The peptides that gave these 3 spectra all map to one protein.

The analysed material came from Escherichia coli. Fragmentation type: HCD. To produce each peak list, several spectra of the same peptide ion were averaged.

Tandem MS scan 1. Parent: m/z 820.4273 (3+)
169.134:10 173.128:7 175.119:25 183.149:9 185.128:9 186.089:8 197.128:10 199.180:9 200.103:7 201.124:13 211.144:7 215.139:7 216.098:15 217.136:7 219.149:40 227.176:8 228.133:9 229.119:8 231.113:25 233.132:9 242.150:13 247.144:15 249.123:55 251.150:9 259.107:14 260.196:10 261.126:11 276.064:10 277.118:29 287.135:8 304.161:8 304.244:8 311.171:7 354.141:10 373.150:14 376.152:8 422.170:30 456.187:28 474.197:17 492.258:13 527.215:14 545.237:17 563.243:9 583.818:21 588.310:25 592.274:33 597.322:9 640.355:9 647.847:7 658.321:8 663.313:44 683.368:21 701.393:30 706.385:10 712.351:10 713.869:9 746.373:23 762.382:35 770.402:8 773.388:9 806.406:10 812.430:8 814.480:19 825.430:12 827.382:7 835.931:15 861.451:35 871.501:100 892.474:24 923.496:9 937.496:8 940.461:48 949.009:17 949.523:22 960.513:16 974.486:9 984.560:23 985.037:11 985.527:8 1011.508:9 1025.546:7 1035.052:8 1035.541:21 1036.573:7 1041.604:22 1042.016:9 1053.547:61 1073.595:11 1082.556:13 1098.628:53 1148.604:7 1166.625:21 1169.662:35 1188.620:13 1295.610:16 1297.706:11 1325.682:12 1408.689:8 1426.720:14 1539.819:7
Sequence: EFNTAIIMITHDLVVVAGIC(+57.02)DK
Confidence: 99%
What each peak is:
228.13	int VAG
242.15	int AGI
249.12	a2
259.11	b2-H2O
277.12	b2
287.14	int NTA
354.14	int THD
373.15	b3-H2O
422.17	y3
474.20	b4-H2O
545.24	b5-H2O
563.24	b5
592.27	y5
658.32	b6-H2O
663.31	y6
713.87	y13++
762.38	y7
770.40	y14++
835.93	y15++
861.45	y8
892.47	y16++
949.01	y17++
949.52	y17++ isotope
960.51	y9
1035.05	y19++
1073.60	y10
1188.62	y11
1325.68	y12
1426.72	y13
1539.82	y14

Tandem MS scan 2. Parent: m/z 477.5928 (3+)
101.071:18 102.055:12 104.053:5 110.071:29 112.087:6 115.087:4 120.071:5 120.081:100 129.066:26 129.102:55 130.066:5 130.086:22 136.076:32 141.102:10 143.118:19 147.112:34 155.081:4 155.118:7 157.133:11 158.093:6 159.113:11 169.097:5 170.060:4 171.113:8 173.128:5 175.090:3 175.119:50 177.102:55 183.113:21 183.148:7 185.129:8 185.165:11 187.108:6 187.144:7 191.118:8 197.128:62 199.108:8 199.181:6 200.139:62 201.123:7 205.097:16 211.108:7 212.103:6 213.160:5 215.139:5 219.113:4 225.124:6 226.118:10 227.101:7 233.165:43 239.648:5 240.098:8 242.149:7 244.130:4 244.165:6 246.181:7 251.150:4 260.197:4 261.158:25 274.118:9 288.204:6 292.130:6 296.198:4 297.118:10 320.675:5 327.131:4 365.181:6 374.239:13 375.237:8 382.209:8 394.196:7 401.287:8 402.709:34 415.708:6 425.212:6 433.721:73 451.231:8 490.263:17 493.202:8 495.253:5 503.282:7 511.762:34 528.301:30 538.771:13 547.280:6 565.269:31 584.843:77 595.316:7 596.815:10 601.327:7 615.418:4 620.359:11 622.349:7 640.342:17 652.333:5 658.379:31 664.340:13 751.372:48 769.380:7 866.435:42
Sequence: E(-18.01)ILNLPEHELNK
Confidence: 99%
What each peak is:
102.06	Imm-E
110.07	Imm-H
129.10	y1-H2O
130.09	y1-NH3
147.11	y1
197.13	a2
225.12	b2
244.13	y2-NH3
261.16	y2
320.68	y5++
374.24	y3
425.21	y7-NH3++
433.72	y7++
490.26	y8++
493.20	int PEHE
503.28	y4
538.77	y9-NH3++
547.28	y9++
595.32	y10-NH3++
640.34	y5
751.37	y6-H2O
769.38	y6
866.44	y7

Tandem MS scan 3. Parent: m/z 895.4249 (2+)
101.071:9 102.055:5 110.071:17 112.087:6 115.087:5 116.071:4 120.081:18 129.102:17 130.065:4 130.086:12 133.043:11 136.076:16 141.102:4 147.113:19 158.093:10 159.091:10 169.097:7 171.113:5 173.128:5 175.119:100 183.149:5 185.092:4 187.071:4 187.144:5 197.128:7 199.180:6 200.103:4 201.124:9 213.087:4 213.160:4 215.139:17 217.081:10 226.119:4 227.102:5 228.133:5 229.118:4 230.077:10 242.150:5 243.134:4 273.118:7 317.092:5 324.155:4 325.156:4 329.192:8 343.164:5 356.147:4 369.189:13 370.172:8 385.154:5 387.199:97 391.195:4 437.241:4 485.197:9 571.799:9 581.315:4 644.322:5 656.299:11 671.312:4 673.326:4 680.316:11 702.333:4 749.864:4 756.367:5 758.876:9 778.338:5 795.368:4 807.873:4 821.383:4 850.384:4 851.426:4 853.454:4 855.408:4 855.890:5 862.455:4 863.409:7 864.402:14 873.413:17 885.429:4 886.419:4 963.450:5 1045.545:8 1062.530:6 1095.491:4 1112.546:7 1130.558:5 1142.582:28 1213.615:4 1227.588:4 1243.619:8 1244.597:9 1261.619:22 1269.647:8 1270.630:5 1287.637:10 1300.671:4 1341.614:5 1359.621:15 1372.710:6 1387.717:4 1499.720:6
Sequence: EIC(+57.02)SSAPPLEEFTPGR
Confidence: 99%
What each peak is:
102.06	a1
112.09	Imm-R-NH3
120.08	Imm-F
133.04	Imm-C(cam)
158.09	y1-NH3
175.12	y1
215.14	a2
243.13	b2
329.19	y3
343.16	int SSAP
385.15	b3-H2O
437.24	int PPLE
571.80	y10++
886.42	prec-H2O++
1045.55	y9
1142.58	y10
1213.62	y11
1300.67	y12
1387.72	y13

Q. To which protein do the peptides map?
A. Oligopeptide transport ATP-binding protein OppD (oppD, P76027).

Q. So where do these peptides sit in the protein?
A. EILNLPEHELNK (89-100), EFNTAIIMITHDLVVVAGICDK (217-238), EICSSAPPLEEFTPGR (310-325).

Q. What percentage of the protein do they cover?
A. 50 of 337 amino acid residues (15%).